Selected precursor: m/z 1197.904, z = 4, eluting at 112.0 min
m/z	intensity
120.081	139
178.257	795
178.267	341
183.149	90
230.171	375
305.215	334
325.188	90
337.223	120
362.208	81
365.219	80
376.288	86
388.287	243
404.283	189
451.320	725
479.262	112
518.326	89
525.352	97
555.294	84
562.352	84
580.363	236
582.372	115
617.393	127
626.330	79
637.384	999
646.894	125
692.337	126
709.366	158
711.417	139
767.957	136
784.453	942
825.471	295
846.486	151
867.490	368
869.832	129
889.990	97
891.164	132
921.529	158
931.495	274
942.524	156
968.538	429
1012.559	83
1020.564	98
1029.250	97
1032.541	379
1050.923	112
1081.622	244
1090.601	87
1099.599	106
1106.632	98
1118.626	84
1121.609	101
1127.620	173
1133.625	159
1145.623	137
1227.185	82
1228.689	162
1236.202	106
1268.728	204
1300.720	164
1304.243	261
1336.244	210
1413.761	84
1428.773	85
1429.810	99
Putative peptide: [TMTpro]-VNVK[TMTpro]NEEIDEM[Oxidation]IK[TMTpro]EAPGPINFTVFLTM[Oxidation]FGEK[TMTpro] [0.99]
Chemical formula: C192[13C]28H351N41[15N]8O63S2 | Monoisotopic mass: 4787.5912 Da | Intensity explained: 66% | Cleavages seen: 23 of 30 | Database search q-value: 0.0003 | Protein: Myosin regulatory light chain 2, ventricular/cardiac muscle isoform (Myl2, P51667) | Location: 59-89 | Taxon: Mus musculus | Measured neutral mass: 4787.587 Da
Fragment assignments: y_3 = 637.384; y_4 = 784.453; y_1 = 451.320; y_6-CH4SO = 968.538; y_6 = 1032.541; b_14+++ = 867.490; tag ion = 305.215; b_9++ = 825.471; y_5 = 931.495; y_7-CH4SO = 1081.622; y_2 = 580.363; b_15++ = 1336.244; b_1 = 404.283; y_7-H2O = 1127.620; b_14++ = 1300.720; y_8-CH4SO = 1228.689; b_17+++ = 942.524; b_7++ = 711.417; Imm-F = 120.081; y_7 = 1145.623; b_8++ = 767.957; b_15+++ = 891.164; b_3 = 617.393; b_6++ = 646.894; b_5++ = 582.372; int(PGPIN) = 479.262; b_13++ = 1236.202; b_21+++ = 1099.599; b_10++ = 889.990; b_4++ = 525.352; int(PIN) = 325.188; b_2 = 518.326; a_1 = 376.288; y_2-H2O = 562.352; b_19+++ = 1012.559; int(FLT) = 362.208; int(PGPI) = 365.219; int(PGPINF) = 626.330

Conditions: The sample originates from Mus musculus. Conditions of this sample: material: heart. The digesting enzyme was trypsin. Fragment spectra were generated by HCD and measured on Orbitrap Fusion Lumos.